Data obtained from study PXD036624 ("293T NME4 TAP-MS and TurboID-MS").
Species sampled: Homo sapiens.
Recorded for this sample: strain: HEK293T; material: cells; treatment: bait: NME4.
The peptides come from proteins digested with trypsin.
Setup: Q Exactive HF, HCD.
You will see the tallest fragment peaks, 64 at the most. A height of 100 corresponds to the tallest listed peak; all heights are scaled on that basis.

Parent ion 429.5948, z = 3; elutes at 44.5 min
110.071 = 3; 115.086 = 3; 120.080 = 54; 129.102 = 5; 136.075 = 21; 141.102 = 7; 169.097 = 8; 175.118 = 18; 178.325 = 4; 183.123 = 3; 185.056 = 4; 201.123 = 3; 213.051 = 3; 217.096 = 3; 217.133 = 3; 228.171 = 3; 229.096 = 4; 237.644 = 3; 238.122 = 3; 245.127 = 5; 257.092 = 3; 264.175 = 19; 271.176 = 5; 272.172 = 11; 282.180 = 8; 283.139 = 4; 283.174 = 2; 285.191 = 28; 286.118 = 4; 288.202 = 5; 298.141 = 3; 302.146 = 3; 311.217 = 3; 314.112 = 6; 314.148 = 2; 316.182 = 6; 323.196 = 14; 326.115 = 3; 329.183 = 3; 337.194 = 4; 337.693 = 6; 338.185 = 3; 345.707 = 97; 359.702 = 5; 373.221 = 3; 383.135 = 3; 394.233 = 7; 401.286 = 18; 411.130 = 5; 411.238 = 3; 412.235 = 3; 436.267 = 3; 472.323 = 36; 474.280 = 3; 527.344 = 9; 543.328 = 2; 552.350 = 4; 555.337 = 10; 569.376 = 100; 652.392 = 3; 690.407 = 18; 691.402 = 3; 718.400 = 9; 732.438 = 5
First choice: [Delta:H(2)C(2)]-RKPFYPALIR [favoured]
Measured neutral mass: 1285.763 Da
Marked peaks: 569.376 y(5) | 120.080 immonium F | 472.323 y(4) | 285.191 y(5)++ | 136.075 immonium Y | 175.118 y(1) | 401.286 y(3) | 690.407 a(5) | 555.337 b(4) | 527.344 a(4) | 718.400 b(5) | 169.097 internal PA | 282.180 internal PAL | 141.102 internal PA-CO | 288.202 y(2) | 732.438 y(6) | 245.127 internal PF | 271.176 y(2)-NH3 | 359.702 b(5)++ | 552.350 y(5)-NH3 | 217.133 internal PF-CO | 373.221 internal KPF | 311.217 b(2) | 183.123 b(1)